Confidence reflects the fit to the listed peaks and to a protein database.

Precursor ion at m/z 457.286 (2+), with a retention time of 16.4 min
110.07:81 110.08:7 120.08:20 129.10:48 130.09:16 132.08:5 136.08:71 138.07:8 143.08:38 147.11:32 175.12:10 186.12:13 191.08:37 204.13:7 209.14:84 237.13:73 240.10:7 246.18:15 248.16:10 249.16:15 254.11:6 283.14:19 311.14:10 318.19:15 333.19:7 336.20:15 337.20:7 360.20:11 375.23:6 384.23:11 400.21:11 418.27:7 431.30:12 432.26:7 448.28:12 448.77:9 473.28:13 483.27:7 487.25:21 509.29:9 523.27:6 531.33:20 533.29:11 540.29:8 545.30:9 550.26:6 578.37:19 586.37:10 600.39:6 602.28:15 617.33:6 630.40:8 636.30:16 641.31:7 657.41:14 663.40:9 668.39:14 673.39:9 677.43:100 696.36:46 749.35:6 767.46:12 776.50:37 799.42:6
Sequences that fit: {"HVVFGKVK": "99%"}
Formula: C44H72N12O9 | Matched intensity: 56% | Bond coverage: 7 of 7 | Measured neutral mass: 912.557 Da
Matched peaks: 147.11 [y1] | 246.18 [y2] | 431.30 [y4] | 578.37 [y5] | 677.43 [y6] | 776.50 [y7] | 237.13 [b2] | 336.20 [b3] | 483.27 [b4] | 540.29 [b5] | 668.39 [b6] | 767.46 [b7] | 384.23 [b7++] | 129.10 [y1-H2O] | 130.09 [y1-NH3] | 318.19 [b3-H2O] | 375.23 [b7-H2O++] | 209.14 [a2] | 448.28 [p-H2O++] | 448.77 [p-NH3++] | 186.12 [int GK] | 333.19 [int FGK] | 432.26 [int VFGK] | 110.07 [imm(H)] | 120.08 [imm(F)]

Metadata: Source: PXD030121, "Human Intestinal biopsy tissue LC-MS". Species: Homo sapiens. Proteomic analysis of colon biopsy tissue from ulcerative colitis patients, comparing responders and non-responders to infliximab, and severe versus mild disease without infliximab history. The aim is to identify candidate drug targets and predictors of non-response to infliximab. Conditions of this sample: material: colon biopsy tissue; clinical group: severe ulcerative colitis; treatment: none (no infliximab history). The protease used was trypsin. Instrument: Orbitrap Exploris 480, HCD.